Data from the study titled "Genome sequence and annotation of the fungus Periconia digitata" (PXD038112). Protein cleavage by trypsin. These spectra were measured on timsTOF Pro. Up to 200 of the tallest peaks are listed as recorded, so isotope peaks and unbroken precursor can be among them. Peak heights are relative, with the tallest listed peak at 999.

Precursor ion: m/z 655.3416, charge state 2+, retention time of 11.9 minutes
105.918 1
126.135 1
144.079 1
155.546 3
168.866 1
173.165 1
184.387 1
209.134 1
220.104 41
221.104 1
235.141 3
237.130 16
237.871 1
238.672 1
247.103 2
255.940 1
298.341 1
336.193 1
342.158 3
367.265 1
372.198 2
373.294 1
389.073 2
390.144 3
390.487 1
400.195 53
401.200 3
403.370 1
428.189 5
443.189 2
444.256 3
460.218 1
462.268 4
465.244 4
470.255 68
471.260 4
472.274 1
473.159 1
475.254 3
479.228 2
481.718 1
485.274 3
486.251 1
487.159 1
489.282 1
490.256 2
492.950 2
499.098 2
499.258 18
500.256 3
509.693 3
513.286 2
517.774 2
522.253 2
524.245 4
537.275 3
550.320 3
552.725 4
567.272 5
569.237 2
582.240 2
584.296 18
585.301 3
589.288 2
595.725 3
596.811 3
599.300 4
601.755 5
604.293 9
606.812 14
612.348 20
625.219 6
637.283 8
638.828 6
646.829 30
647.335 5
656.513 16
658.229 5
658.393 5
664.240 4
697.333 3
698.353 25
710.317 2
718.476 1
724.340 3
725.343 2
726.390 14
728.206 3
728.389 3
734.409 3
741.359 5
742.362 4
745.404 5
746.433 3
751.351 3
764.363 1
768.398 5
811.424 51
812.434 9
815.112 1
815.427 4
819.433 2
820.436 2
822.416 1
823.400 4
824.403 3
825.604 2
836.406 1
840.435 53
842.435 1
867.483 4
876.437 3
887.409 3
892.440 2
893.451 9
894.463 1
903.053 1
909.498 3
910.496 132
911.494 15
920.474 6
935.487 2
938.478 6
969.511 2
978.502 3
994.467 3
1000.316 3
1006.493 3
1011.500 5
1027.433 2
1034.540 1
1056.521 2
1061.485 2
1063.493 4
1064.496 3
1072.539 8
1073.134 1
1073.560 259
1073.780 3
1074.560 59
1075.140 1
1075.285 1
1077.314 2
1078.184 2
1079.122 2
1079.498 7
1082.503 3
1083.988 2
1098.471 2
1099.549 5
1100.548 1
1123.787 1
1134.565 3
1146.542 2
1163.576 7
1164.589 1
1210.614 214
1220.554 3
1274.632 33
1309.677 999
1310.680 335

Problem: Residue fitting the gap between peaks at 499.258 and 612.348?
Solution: The match is leucine or isoleucine (L/I): gap 113.090, residue mass 113.084.

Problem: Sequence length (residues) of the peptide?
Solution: Length: 11 residues.

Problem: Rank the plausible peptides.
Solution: VHYVLNNPPEK
Probability: 99%

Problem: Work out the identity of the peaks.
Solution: prec = 1309.677; prec 13C = 1310.680; y9 = 1073.560; y10 = 1210.614; y8 = 910.496; y4 = 470.255; y9 13C = 1074.560; b3 = 400.195; b7 = 840.435; y7 = 811.424; prec-NH3^2+ = 646.829; y6 = 698.353; b5 = 612.348; y5 = 584.296; b4 = 499.258; b2 = 237.130; y8 13C = 911.494; b6 = 726.390; a7 = 812.434; y8-NH3 = 893.451; b10 = 1163.576; b8-NH3 = 920.474; prec-NH3^2+ 13C = 647.335; y5-NH3 = 567.272; b7-NH3 = 823.400; y4 13C = 471.260; b3 13C = 401.200; y10-H2O^2+ = 596.811; y9^2+ = 537.275; y5 13C = 585.301; b7-NH3 13C = 824.403; a3 = 372.198; b10-NH3 = 1146.542; y9-NH3 = 1056.521; b9^2+ = 517.774; b9 = 1034.540; b7-H2O = 822.416; b10 13C = 1164.589